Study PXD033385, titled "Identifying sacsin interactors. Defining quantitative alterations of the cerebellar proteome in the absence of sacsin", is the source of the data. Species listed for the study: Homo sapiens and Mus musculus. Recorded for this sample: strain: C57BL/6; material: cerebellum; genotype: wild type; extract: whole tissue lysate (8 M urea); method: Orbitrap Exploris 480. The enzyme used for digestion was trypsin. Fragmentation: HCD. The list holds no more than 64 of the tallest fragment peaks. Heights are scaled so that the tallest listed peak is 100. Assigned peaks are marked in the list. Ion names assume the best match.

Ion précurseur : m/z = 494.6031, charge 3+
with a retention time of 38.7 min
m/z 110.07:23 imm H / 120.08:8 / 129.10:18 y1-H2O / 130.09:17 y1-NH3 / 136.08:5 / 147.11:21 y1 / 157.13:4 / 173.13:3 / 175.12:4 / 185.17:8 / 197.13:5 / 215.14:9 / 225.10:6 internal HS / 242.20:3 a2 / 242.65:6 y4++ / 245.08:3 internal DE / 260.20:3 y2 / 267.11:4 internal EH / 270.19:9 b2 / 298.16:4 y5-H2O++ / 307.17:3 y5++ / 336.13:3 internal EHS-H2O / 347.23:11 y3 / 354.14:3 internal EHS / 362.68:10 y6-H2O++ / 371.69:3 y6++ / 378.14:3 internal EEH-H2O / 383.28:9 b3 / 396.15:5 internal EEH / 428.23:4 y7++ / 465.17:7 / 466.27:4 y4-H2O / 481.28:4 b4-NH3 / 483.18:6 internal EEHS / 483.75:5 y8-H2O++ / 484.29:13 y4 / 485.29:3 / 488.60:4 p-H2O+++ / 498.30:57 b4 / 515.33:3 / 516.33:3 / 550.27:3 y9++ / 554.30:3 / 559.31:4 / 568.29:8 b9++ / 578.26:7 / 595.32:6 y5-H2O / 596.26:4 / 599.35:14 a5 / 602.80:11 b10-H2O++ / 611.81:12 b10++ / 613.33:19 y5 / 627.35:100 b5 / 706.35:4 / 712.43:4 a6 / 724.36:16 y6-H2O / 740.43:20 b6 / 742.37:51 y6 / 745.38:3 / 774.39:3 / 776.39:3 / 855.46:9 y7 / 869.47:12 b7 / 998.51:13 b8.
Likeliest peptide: RILDEIEEHSIK
ID confidence: firm
Formula: C64H108N18O22
Explained intensity: 86%
From protein: Septin-2 (Septin2, P42208)
Species: Mus musculus
Precursor neutral mass: 1480.787 Da
Residues whose order the peaks leave open: R1-I2